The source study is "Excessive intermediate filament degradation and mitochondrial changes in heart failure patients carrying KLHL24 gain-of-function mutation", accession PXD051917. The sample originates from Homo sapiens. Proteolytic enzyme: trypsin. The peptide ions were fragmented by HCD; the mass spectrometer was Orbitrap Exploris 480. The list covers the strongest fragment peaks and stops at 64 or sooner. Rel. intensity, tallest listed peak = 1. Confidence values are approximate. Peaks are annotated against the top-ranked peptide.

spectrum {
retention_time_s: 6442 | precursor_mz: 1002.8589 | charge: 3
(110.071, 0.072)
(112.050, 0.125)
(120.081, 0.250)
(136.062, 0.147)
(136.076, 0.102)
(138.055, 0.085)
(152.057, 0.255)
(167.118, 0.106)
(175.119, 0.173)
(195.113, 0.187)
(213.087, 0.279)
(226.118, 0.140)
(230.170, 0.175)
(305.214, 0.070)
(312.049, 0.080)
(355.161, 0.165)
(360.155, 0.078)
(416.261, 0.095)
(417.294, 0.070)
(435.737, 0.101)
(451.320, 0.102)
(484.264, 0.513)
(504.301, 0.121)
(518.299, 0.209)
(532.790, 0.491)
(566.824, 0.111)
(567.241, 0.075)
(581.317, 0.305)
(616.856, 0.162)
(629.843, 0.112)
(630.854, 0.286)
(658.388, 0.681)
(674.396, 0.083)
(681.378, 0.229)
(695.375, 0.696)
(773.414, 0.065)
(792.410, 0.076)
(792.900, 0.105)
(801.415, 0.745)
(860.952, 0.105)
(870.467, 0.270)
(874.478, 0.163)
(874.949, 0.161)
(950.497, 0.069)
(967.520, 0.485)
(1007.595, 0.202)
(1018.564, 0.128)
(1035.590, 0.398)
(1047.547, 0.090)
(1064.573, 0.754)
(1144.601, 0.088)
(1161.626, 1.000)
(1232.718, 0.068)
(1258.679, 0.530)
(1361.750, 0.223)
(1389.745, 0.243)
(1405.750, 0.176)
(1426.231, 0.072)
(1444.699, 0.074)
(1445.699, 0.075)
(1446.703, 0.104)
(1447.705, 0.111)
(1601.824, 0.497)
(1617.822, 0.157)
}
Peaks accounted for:
| m/z | ion |
|---|---|
| 175.119 | y1 |
| 416.261 | y3 |
| 658.388 | y5 |
| 773.414 | y6 |
| 870.467 | y7 |
| 435.737 | y7²⁺ |
| 967.520 | y8 |
| 484.264 | y8²⁺ |
| 1064.573 | y9 |
| 532.790 | y9²⁺ |
| 1161.626 | y10 |
| 581.317 | y10²⁺ |
| 1258.679 | y11 |
| 629.843 | y11²⁺ |
| 1405.750 | y12 |
| 1617.822 | y14 |
| 1035.590 | b6 |
| 518.299 | b6²⁺ |
| 566.824 | b7²⁺ |
| 630.854 | b8²⁺ |
| 1389.745 | b9 |
| 695.375 | b9²⁺ |
| 1601.824 | b11 |
| 801.415 | b11²⁺ |
| 874.949 | b12²⁺ |
| 950.497 | y8-NH3 |
| 1047.547 | y9-NH3 |
| 1144.601 | y10-NH3 |
| 1018.564 | b6-NH3 |
| 792.410 | b11-H2O²⁺ |
| 792.900 | b11-NH3²⁺ |
| 1007.595 | a6 |
| 1361.750 | a9 |
| 167.118 | internal-PP-CO |
| 195.113 | internal-PP |
| 213.087 | internal-PD |
| 226.118 | internal-QP |
| 355.161 | internal-PQE |
| 360.155 | internal-PDF |
| 567.241 | internal-PQEPD |
| 120.081 | immonium F |
| 305.214 | whole tag |
Sequence: [+304.2071]-VREAFQPQEPDFPPPPPDLEQLR (confident, 99%)
Modified residues: a TMTpro tag on the N-terminus
Formula: C131[13C]7H209N33[15N]2O40
Mass error: -0.8 ppm
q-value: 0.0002
Species: Homo sapiens
Neutral mass: 3005.555 Da